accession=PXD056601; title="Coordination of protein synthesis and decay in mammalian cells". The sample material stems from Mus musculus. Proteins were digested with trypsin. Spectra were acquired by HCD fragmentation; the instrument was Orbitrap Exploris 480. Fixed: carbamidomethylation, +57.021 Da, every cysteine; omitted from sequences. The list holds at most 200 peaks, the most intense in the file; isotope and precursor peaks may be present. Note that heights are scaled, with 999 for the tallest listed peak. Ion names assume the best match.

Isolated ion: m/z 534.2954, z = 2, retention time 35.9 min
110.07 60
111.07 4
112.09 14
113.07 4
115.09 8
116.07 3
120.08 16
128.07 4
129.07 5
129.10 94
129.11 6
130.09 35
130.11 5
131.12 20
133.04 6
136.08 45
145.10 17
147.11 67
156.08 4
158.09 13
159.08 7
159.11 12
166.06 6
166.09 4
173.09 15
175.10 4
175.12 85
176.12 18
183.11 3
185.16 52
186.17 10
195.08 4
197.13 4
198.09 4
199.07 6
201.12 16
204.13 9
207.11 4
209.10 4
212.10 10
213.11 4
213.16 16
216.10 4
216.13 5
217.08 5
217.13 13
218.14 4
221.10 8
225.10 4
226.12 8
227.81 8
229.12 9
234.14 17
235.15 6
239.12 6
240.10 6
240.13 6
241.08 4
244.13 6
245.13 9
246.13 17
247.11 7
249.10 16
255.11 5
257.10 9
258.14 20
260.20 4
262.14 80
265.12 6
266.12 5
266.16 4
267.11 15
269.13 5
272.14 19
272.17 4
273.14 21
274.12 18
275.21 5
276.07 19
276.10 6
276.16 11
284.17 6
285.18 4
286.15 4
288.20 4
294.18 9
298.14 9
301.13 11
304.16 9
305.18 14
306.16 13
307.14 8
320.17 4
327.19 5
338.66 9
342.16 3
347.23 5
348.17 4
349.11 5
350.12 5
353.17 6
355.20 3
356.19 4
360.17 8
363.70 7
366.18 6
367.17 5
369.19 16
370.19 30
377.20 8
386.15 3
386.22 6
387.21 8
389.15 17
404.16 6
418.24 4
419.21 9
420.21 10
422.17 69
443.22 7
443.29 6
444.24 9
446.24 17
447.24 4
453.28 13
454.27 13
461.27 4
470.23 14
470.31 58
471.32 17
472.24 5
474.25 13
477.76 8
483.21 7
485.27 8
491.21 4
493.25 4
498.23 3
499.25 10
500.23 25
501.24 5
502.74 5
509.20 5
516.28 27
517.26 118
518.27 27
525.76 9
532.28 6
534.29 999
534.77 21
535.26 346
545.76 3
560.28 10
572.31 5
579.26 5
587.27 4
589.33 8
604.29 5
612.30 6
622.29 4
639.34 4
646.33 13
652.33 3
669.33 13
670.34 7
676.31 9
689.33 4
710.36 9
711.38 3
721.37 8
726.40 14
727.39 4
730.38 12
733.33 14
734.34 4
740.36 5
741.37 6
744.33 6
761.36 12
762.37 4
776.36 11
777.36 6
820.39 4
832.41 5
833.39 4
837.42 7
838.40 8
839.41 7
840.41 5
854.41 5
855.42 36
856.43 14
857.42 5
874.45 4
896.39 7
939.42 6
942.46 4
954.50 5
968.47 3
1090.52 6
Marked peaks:
- 147.11: y1 +K
- 234.14: y2 +S
- 347.23: y3 +L
- 461.27: y4 +N
- 589.33: y5 +Q
- 726.40: y6 +H
- 363.70: y6(2+)
- 855.42: y7 +E
- 954.50: y8 +V
- 477.76: y8(2+)
- 213.16: b2 +IV
- 240.13: b4(2+) +EH
- 304.16: b5(2+) +Q
- 721.37: b6 +N
- 129.10: y1-18
- 130.09: y1-17
- 216.13: y2-18
- 444.24: y4-17
- 572.31: y5-17
- 837.42: y7-18
- 838.40: y7-17
- 419.21: y7-18(2+)
- 185.16: a2
- 356.19: int QNL
- 366.18: int VEH
- 443.22: int QNLS
- 493.25: int HQNL
- 110.07: imm H
- 111.07: imm H iso1
- 130.11: y1-18 iso1
- 186.17: a2 iso1
- 235.15: y2 iso1
- 839.41: y7-17 iso1
- 856.43: y7 iso1
- 857.42: y7 iso2
Proposed peptide: IVEHQNLSK
Match probability: 99%
PTMs: none
Calculated mass: 1066.5771 Da
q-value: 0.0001
Protein match: ESF1 homolog (Esf1, Q3V1V3)
Residues: 722-730
Apparently also in the isolation window: TAYGPNGM[Oxidation]NK (2+), giving b2 173.09, y5 579.26, y6 676.31, y7 733.33, y8 896.39